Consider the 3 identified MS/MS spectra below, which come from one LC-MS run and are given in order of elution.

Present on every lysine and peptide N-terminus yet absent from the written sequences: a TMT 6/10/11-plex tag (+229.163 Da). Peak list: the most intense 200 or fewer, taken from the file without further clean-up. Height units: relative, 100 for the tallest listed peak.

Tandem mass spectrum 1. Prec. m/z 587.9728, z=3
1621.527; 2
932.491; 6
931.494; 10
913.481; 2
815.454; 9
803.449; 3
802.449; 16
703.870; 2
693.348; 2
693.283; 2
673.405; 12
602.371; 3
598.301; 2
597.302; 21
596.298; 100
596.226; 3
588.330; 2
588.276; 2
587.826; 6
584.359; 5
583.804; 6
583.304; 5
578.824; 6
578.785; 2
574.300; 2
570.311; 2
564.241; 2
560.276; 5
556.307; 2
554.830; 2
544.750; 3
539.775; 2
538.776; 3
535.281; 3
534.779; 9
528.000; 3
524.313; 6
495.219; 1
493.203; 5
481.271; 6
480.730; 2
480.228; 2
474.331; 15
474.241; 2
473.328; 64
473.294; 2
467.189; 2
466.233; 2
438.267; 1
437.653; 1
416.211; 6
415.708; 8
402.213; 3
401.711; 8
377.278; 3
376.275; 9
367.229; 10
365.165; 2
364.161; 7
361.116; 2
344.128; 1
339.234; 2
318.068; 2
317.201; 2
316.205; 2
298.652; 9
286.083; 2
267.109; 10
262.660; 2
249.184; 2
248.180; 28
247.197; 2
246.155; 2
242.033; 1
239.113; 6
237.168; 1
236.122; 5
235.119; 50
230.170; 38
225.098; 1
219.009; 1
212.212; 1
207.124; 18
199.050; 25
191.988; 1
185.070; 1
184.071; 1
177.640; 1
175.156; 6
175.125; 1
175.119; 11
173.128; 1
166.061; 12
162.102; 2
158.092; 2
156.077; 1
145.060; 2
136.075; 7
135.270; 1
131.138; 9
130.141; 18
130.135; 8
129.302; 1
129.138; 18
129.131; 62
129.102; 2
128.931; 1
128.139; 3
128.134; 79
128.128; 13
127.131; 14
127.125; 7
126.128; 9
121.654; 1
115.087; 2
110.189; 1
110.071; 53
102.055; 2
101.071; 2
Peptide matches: {"HNDPHEEAEPK via the M+1 peak": 0.99}
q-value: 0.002 | Taxon: Plasmodium falciparum
Assignments:
102.055  imm(E)
110.071  imm(H)
126.128  reporter ion
127.125  reporter ion
127.131  reporter ion
128.128  reporter ion
128.134  reporter ion
128.139  reporter ion
129.131  reporter ion
129.138  reporter ion
130.135  reporter ion
130.141  reporter ion
131.138  reporter ion
207.124  int(PH-CO)
230.170  tag ion
235.119  int(PH)
236.122  int(PH) isotope
237.168  y2²⁺
239.113  int(HE-CO)
267.109  int(HE)
298.652  b3²⁺
339.234  a1
364.161  int(PHE)
365.165  int(PHE) isotope
367.229  b1
376.275  y1
377.278  y1 isotope
415.708  b5²⁺
416.211  b5²⁺ isotope
467.189  int(HEEA)
473.328  y2
474.331  y2 isotope
480.228  b6²⁺
480.730  b6²⁺ isotope
481.271  b2
493.203  int(PHEE)
534.779  y7²⁺
535.281  y7²⁺ isotope
544.750  b7²⁺
564.241  int(PHEEA)
574.300  y8-H2O²⁺
583.304  y8²⁺
583.804  y8²⁺ isotope
584.359  y3-H2O
596.298  b3
597.302  b3 isotope
598.301  b3 2nd isotope
602.371  y3
673.405  y4
693.283  int(PHEEAE)
693.348  b4
802.449  y5
803.449  y5 isotope
913.481  y6-H2O
931.494  y6
932.491  y6 isotope

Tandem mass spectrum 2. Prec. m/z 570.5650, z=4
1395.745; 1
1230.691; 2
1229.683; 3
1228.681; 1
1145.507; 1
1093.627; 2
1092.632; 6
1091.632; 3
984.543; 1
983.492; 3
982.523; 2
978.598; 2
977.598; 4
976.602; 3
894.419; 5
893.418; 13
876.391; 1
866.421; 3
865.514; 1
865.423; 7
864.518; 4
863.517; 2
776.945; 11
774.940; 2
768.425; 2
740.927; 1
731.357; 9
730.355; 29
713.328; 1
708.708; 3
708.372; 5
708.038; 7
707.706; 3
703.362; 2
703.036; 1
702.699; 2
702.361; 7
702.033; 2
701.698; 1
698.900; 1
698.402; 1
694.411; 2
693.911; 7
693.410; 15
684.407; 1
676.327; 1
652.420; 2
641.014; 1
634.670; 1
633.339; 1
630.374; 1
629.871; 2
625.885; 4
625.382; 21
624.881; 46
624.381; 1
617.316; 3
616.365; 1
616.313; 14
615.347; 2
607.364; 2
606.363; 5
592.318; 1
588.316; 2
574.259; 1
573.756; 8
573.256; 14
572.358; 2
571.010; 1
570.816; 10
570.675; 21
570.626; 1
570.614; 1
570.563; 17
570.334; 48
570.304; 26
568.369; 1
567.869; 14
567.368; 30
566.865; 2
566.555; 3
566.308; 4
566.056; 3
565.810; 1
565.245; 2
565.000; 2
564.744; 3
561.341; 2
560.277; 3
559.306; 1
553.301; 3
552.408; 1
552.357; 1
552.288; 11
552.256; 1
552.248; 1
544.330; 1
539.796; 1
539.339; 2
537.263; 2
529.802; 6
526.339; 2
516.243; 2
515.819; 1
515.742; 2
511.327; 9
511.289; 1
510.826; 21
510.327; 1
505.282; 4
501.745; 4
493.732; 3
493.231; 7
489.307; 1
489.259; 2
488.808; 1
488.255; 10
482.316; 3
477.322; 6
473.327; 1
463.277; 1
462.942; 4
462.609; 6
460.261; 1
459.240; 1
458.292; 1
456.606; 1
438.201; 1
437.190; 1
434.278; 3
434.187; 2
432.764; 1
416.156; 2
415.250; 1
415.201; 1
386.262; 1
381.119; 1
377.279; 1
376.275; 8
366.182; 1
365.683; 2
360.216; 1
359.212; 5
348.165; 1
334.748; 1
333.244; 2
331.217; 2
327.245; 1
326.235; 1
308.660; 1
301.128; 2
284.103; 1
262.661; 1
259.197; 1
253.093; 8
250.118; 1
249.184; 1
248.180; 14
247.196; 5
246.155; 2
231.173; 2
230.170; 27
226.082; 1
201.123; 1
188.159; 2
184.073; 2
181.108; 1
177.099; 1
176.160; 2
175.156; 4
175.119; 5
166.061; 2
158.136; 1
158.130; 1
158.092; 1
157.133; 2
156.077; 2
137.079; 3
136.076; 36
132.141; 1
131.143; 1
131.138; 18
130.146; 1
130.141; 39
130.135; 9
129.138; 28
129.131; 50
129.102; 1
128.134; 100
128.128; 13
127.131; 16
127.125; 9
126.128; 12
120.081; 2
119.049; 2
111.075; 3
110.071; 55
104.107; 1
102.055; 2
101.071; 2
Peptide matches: {"EEQNYHDIGKETK via the M+1 peak": 0.99}
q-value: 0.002 | Taxon: Plasmodium falciparum
Assignments:
101.071  imm(Q)
102.055  imm(E)
110.071  imm(H)
111.075  imm(H) isotope
126.128  reporter ion
127.125  reporter ion
127.131  reporter ion
128.128  reporter ion
128.134  reporter ion
129.131  reporter ion
129.138  reporter ion
130.135  reporter ion
130.141  reporter ion
130.146  reporter ion
131.138  reporter ion
131.143  reporter ion
132.141  reporter ion isotope
136.076  imm(Y)
137.079  imm(Y) isotope
230.170  tag ion
231.173  tag ion isotope
253.093  int(HD)
301.128  int(YH)
331.217  a1
359.212  b1
360.216  b1 isotope
376.275  y1
377.279  y1 isotope
416.156  int(YHD)
460.261  a2
462.609  y8³⁺
462.942  y8³⁺ isotope
463.277  y8³⁺ 2nd isotope
477.322  y2
482.316  y4²⁺
488.255  b2
489.259  b2 isotope
510.826  y5²⁺
511.327  y5²⁺ isotope
515.742  b6²⁺
516.243  b6²⁺ isotope
544.330  int(GKE)
564.744  b7-NH3²⁺
565.245  b7-NH3²⁺ isotope
565.810  prec-H2O⁴⁺
566.056  prec-NH3⁴⁺
566.308  prec-NH3⁴⁺ isotope
566.555  prec-NH3⁴⁺ 2nd isotope
567.368  y6²⁺
567.869  y6²⁺ isotope
568.369  y6²⁺ 2nd isotope
573.256  b7²⁺
573.756  b7²⁺ isotope
574.259  b7²⁺ 2nd isotope
588.316  a3
606.363  y3
607.364  y3 isotope
616.313  b3
616.365  y7-NH3²⁺
617.316  b3 isotope
624.881  y7²⁺
625.382  y7²⁺ isotope
625.885  y7²⁺ 2nd isotope
684.407  y8-H2O²⁺
693.410  y8²⁺
693.911  y8²⁺ isotope
694.411  y8²⁺ 2nd isotope
702.361  a4
703.362  a4 isotope
713.328  b4-NH3
730.355  b4
731.357  b4 isotope
774.940  y9²⁺
865.423  a5
866.421  a5 isotope
876.391  b5-NH3
893.418  b5
894.419  b5 isotope
1145.507  b7

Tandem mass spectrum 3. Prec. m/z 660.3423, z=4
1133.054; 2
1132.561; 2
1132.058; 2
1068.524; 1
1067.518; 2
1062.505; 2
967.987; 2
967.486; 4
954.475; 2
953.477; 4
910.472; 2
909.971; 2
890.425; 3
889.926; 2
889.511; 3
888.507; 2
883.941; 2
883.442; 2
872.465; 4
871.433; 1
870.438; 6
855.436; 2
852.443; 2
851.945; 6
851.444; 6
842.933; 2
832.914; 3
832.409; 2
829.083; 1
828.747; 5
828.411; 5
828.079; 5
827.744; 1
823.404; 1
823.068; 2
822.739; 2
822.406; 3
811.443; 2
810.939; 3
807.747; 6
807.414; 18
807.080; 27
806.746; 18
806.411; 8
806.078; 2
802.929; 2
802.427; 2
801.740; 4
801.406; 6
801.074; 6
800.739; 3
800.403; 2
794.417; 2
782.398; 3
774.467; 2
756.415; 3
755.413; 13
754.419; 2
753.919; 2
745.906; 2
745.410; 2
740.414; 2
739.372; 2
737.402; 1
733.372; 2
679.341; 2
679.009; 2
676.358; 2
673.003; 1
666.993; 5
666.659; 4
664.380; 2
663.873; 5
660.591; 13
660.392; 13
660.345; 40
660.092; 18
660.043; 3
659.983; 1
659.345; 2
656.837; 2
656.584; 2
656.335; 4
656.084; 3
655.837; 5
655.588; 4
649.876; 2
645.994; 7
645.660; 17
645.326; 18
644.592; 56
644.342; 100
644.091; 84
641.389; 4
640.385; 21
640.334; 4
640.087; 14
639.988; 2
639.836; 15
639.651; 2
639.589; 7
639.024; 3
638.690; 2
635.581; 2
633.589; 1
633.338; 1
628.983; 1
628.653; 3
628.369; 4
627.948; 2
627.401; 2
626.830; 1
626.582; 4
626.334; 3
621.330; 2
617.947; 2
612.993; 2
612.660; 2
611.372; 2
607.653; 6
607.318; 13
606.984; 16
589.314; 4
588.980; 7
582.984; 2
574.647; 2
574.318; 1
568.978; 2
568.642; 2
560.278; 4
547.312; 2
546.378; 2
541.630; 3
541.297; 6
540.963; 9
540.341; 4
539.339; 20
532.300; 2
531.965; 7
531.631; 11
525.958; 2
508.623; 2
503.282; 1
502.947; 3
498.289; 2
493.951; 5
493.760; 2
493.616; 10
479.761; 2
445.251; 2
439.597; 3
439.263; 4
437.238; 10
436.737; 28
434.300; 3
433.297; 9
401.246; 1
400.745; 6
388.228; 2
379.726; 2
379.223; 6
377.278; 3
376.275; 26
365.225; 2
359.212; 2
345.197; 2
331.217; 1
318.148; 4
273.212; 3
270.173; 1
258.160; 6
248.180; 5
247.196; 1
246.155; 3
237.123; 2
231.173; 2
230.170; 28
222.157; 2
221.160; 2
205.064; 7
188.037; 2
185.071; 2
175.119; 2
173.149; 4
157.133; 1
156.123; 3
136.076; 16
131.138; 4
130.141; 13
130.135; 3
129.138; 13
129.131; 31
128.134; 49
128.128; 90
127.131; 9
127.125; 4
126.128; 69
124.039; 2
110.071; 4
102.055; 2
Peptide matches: {"ERIEDNKYNM(ox)DDTYK via the M+1 peak": 0.99}
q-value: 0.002 | Taxon: Plasmodium falciparum
Assignments:
102.055  imm(E)
126.128  reporter ion
127.125  reporter ion
127.131  reporter ion
128.128  reporter ion
128.134  reporter ion
129.131  reporter ion
129.138  reporter ion
130.135  reporter ion
130.141  reporter ion
131.138  reporter ion
136.076  imm(Y)
230.170  tag ion
231.173  tag ion isotope
258.160  b2²⁺
270.173  y2²⁺
331.217  a1
359.212  b1
376.275  y1
377.278  y1 isotope
379.223  b4²⁺
379.726  b4²⁺ isotope
436.737  b5²⁺
437.238  b5²⁺ isotope
493.760  b6²⁺
498.289  b2-NH3
502.947  b8³⁺
503.282  b8³⁺ isotope
539.339  y2
540.341  y2 isotope
540.963  b9³⁺
541.297  b9³⁺ isotope
541.630  b9³⁺ 2nd isotope
611.372  b3-NH3
640.385  y3
641.389  y3 isotope
644.091  prec-CH4SO⁴⁺
644.342  prec-CH4SO⁴⁺ isotope
644.592  prec-CH4SO⁴⁺ 2nd isotope
655.588  prec-H2O⁴⁺
655.837  prec-NH3⁴⁺
656.084  prec-NH3⁴⁺ isotope
656.335  prec-NH3⁴⁺ 2nd isotope
656.584  prec-NH3⁴⁺ 3rd isotope
660.092  prec⁴⁺
660.345  prec⁴⁺ isotope
660.591  prec⁴⁺ 2nd isotope
663.873  b7-NH3²⁺
664.380  b7-NH3²⁺ isotope
666.659  b12³⁺
666.993  b12³⁺ isotope
737.402  y4-H2O
740.414  b4-NH3
745.410  b8-NH3²⁺
745.906  b8-NH3²⁺ isotope
753.919  b8²⁺
754.419  b8²⁺ isotope
755.413  y4
756.415  y4 isotope
802.427  b9-NH3²⁺
802.929  b9-NH3²⁺ isotope
810.939  b9²⁺
811.443  b9²⁺ isotope
851.444  y10-CH4SO²⁺
851.945  y10-CH4SO²⁺ isotope
852.443  y10-CH4SO²⁺ 2nd isotope
855.436  b5-NH3
870.438  y5
872.465  b5
883.442  y10²⁺
883.941  y10²⁺ isotope
953.477  y6-CH4SO
954.475  y6-CH4SO isotope
1067.518  y7-CH4SO
1068.524  y7-CH4SO isotope

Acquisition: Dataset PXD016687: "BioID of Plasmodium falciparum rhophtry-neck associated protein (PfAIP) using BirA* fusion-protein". This one is from Plasmodium falciparum. Schizont-stage infected erythrocytes purified, lysed; streptavidin pull-down of biotinylated proteins, on-bead trypsin digestion, TMT6plex labelling and pooling; nanoLC C18 (HSS T3), Q Exactive Plus, positive DDA. Sample conditions: material: schizont-infected erythrocytes; genotype: PfAIP-2xFKBP-GFP with mCherry-FRB-BirA* ligase; extract: streptavidin enrichment of biotinylated proteins; method: TMT labelling, nanoLC-MS/MS Q Exactive Plus, positive DDA; mixed samples: rapalog-treated and untreated. Peptides were produced with trypsin as the protease.